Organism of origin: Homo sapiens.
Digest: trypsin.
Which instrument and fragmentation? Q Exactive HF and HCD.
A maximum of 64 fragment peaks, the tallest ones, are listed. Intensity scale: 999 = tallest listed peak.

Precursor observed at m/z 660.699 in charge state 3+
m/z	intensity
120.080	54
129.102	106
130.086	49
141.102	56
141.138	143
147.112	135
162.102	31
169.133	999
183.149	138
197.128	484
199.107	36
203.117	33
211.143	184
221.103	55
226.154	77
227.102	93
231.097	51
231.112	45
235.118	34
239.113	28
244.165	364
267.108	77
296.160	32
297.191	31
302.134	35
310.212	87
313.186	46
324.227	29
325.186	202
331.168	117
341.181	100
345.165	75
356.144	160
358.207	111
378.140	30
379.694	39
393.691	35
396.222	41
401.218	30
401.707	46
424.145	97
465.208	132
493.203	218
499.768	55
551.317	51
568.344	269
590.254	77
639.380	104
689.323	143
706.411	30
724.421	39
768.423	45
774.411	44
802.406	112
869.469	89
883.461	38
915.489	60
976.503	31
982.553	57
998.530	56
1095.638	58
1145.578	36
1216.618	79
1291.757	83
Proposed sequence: [+26.0157]-VAPEEHPVLLTEAPLNPK (confidence 90%)
Modifications: an acetaldehyde adduct on the N-terminus | Calculated monoisotopic mass: 1979.0728 Da | Bonds covered: 12 of 17
Annotation:
129.102  y1-H2O
130.086  y1-NH3
147.112  y1
169.133  a2
183.149  int PL-CO
197.128  b2
199.107  int PE-CO
211.143  int PL
226.154  y2-H2O
227.102  int PE
231.097  int TE
235.118  int HP
239.113  int EH-CO
244.165  y2
267.108  int EH
302.134  int TEA
310.212  int PVL
325.186  int PLN
341.181  y3-NH3
345.165  b6²⁺
356.144  int PEE
358.207  y3
393.691  b7²⁺
396.222  int APLN
493.203  int PEEH
499.768  b9²⁺
551.317  y5-NH3
568.344  y5
590.254  int PEEHP
639.380  y6
689.323  b6
768.423  y7
869.469  y8
982.553  y9
998.530  b9
1095.638  y10
1291.757  y12